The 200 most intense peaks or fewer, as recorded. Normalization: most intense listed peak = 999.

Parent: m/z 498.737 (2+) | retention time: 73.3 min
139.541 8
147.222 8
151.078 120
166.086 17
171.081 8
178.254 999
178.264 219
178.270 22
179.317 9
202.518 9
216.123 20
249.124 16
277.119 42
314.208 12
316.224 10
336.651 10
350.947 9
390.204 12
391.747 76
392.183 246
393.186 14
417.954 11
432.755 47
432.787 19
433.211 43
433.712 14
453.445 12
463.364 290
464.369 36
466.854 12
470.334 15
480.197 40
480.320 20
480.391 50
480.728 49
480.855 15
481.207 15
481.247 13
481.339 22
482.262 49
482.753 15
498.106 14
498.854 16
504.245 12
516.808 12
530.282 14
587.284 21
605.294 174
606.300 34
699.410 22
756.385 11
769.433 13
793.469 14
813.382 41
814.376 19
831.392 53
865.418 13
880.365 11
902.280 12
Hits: {"FELNTPEF": 0.98}
Elemental formula: C47H65N9O15 | Intensity explained: 21% | Bonds covered: 5 of 7
Interpreted peaks: 166.086 -> y1 | 249.124 -> a2 | 277.119 -> b2 | 390.204 -> b3 | 392.183 -> y3 | 393.186 -> y3 iso1 | 504.245 -> b4 | 587.284 -> b5-18 | 605.294 -> b5 | 606.300 -> b5 iso1 | 813.382 -> b7-18 | 831.392 -> b7

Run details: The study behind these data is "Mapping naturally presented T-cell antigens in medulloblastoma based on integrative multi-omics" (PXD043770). The sample originates from Homo sapiens. Enzyme: none (no digestion step). Instrument and fragmentation method: Orbitrap Fusion Lumos, CID.